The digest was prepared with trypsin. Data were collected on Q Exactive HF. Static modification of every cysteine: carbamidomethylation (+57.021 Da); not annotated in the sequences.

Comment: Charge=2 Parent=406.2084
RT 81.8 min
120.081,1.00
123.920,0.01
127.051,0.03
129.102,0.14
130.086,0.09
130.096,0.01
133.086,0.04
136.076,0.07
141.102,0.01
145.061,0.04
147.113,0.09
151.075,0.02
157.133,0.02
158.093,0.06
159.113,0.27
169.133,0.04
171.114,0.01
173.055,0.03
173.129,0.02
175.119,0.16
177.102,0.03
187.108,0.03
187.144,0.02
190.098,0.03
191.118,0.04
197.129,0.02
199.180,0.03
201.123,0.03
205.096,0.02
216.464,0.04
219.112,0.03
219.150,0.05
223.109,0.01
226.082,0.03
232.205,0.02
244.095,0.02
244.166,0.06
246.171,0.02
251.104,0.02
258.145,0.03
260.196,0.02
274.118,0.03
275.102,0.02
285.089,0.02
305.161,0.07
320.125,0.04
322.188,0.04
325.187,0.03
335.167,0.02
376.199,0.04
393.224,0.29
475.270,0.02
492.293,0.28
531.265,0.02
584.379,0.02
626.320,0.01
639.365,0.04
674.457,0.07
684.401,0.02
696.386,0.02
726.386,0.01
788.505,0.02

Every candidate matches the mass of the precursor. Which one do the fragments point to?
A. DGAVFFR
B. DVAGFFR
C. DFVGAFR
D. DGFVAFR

Choose D, DGFVAFR.

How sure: almost certain, 99%
Explained peaks:
mz,ion
120.08,imm F
145.06,a2
158.09,y1-NH3
171.11,int. VA
173.06,b2
175.12,y1
177.10,int. GF-CO
191.12,int. AF-CO
205.10,int. GF
219.11,int. AF
305.16,y2-NH3
320.13,b3
322.19,y2
376.20,y3-NH3
393.22,y3
475.27,y4-NH3
492.29,y4
639.37,y5
696.39,y6